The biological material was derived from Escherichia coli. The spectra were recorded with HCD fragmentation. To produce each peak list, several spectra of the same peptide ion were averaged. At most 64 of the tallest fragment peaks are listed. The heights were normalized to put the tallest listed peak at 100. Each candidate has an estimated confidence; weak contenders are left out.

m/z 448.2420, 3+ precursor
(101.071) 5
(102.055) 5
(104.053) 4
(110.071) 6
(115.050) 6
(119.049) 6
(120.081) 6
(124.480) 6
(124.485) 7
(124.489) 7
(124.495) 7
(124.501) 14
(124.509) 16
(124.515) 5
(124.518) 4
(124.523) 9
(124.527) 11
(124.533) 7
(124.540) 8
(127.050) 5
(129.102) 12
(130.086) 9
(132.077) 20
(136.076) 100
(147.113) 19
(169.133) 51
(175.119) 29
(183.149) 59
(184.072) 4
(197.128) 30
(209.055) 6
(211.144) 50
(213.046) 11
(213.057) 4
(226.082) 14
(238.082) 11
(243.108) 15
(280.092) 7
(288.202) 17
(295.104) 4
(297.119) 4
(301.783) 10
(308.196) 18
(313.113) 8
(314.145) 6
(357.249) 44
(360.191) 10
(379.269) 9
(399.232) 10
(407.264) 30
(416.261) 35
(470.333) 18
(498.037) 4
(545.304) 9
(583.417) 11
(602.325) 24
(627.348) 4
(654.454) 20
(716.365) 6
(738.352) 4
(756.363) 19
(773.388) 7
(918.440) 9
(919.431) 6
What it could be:
* PLPVYGNGQ(deam)QIR, probable
Modifications: deamidation on Q9; Elemental formula: C60H95N17O18; Calculated mass: 1341.7041 Da; Order not shown by the fragments: P1-L2
Marked peaks:
(101.071) 5 imm. Q
(102.055) 5 none
(104.053) 4 none
(110.071) 6 none
(115.050) 6 none
(119.049) 6 none
(120.081) 6 none
(124.480) 6 none
(124.485) 7 none
(124.489) 7 none
(124.495) 7 none
(124.501) 14 none
(124.509) 16 none
(124.515) 5 none
(124.518) 4 none
(124.523) 9 none
(124.527) 11 none
(124.533) 7 none
(124.540) 8 none
(127.050) 5 none
(129.102) 12 none
(130.086) 9 none
(132.077) 20 none
(136.076) 100 imm. Y
(147.113) 19 none
(169.133) 51 int. PV-CO
(175.119) 29 y1
(183.149) 59 a2
(184.072) 4 none
(197.128) 30 int. PV
(209.055) 6 none
(211.144) 50 b2
(213.046) 11 none
(213.057) 4 none
(226.082) 14 none
(238.082) 11 none
(243.108) 15 none
(280.092) 7 none
(288.202) 17 y2
(295.104) 4 none
(297.119) 4 none
(301.783) 10 none
(308.196) 18 b3
(313.113) 8 none
(314.145) 6 none
(357.249) 44 none
(360.191) 10 int. PVY
(379.269) 9 a4
(399.232) 10 y3-NH3
(407.264) 30 b4
(416.261) 35 y3
(470.333) 18 none
(498.037) 4 none
(545.304) 9 y4
(583.417) 11 none
(602.325) 24 y5
(627.348) 4 b6
(654.454) 20 none
(716.365) 6 y6
(738.352) 4 none
(756.363) 19 y7-NH3
(773.388) 7 y7
(918.440) 9 none
(919.431) 6 y8-NH3